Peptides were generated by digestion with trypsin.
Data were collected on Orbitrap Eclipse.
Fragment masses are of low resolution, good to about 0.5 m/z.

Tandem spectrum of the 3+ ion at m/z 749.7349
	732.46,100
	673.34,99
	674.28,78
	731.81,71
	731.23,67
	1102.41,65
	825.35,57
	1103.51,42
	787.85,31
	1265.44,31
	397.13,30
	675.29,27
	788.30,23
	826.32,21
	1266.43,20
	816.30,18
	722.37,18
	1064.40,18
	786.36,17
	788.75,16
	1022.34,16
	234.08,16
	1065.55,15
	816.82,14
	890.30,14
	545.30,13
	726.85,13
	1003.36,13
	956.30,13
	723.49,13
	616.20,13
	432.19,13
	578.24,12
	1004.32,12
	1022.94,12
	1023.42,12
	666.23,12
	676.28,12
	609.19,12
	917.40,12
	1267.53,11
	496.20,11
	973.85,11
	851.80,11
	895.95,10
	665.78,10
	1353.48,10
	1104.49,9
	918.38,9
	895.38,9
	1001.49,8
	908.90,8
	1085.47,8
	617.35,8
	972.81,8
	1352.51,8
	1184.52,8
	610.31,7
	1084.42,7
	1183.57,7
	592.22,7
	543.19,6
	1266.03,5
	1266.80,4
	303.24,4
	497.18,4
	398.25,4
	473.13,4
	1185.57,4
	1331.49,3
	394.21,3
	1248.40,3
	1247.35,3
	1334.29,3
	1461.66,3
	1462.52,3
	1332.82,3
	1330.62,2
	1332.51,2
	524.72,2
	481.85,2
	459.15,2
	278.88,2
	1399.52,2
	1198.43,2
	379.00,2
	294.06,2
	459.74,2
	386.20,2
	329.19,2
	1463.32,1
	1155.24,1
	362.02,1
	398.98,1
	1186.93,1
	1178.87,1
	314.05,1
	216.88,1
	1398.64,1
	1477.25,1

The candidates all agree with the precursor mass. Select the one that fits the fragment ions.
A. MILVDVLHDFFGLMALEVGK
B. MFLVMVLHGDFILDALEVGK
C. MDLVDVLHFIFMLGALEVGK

C, namely MDLVDVLHFIFMLGALEVGK.

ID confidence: confident, 99%
Assigned peaks:
303.24 → y3
432.19 → y4
459.15 → b4
545.30 → y5
592.22 → b10^2
616.20 → y6
666.23 → b11^2
673.34 → y7 or b6
722.37 → b12-18^2 or y13-18^2
731.23 → b12^2 or y13^2
786.36 → y8 or b7
787.85 → y14^2 or b13^2
816.30 → b14^2
851.80 → b15^2
895.38 → y16^2 or a8
908.90 → b16^2
917.40 → y9
972.81 → b17^2
1001.49 → y18^2
1022.34 → b18^2
1064.40 → y10
1065.55 → y10+i
1183.57 → b10
1330.62 → b11